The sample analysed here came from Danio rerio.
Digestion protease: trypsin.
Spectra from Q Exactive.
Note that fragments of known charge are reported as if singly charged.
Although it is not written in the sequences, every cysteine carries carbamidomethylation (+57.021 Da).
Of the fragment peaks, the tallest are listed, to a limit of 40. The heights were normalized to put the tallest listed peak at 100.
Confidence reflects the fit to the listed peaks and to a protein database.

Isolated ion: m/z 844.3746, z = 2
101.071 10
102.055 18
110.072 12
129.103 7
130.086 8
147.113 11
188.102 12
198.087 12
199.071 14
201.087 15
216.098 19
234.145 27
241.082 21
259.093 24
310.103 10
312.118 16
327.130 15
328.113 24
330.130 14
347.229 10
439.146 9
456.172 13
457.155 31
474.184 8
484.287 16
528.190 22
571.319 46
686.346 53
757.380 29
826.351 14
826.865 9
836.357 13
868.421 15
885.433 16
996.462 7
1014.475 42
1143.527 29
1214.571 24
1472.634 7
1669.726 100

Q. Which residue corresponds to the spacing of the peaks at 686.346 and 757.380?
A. Subtraction gives 71.034, which matches the residue mass of alanine (A) (71.037).

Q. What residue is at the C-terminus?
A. Lysine, written K.

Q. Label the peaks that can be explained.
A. 147.113 y1 | 234.145 y2 | 347.229 y3 | 484.287 y4 | 571.319 y5 | 686.346 y6 | 757.380 y7 | 1014.475 y9 | 1143.527 y10 | 1214.571 y11 | 216.098 b2 | 474.184 b4 | 129.103 y1-H2O | 130.086 y1-NH3 | 868.421 y8-NH3 | 198.087 b2-H2O | 199.071 b2-NH3 | 327.130 b3-H2O | 328.113 b3-NH3 | 456.172 b4-H2O | 457.155 b4-NH3 | 528.190 b5-NH3 | 101.071 a1 | 188.102 a2 | 201.087 internal EA | 241.082 internal EE-H2O | 259.093 internal EE | 312.118 internal EEA-H2O | 330.130 internal EEA | 102.055 E immonium | 110.072 H immonium

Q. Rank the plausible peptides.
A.
#1 QSEEAEEQAN[Deamidated]SHLSK	0.99

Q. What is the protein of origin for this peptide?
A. Myosin heavy chain, fast skeletal muscle (myhz1.3, B8A569), residues 1883 to 1897 (other genes whose proteins hold it: 5).

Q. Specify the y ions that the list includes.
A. y1, y2, y3, y4, y5, y6, y7, y9, y10 and y11.